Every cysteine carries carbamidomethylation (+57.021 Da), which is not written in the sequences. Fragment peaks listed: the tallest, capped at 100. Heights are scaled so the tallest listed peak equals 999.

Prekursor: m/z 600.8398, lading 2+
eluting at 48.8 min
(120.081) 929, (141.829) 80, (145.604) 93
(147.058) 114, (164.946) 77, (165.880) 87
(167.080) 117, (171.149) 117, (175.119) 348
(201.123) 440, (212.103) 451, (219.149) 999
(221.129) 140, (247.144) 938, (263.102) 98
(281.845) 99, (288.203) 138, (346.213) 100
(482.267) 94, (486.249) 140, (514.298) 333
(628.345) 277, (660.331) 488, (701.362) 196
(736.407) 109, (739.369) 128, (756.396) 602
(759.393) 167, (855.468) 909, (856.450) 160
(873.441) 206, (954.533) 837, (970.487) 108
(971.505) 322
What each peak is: imm F at 120.081, y1 at 175.119, internal NP at 212.103, a2 at 219.149, b2 at 247.144, y2 at 288.203, b3 at 346.213, y4 at 514.298, y5 at 628.345, y6-NH3 at 739.369, y6 at 756.396, y7 at 855.468, y8 at 954.533
ID: FVVVQNPELR (high)
Mods: none
Formula: C55H89N15O15
Mass error: -1.0 ppm
Intensity explained: 67%
Bonds covered: 7 of 9
Neutral mass: 1199.665 Da
Order not fixed by the main ion series: F1-V2, P7-E8

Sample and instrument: The sample comes from Bacillus amyloliquefaciens. Sample details: strain: Ba168 (CGMCC 6462); material: culture supernatant proteins; medium: inorganic nitrogen medium (glucose, ammonium sulfate); time: 72 h; extract: ammonium sulfate precipitate, tryptic digest. Protein cleavage by trypsin. Mass spectrometer used: Q Exactive.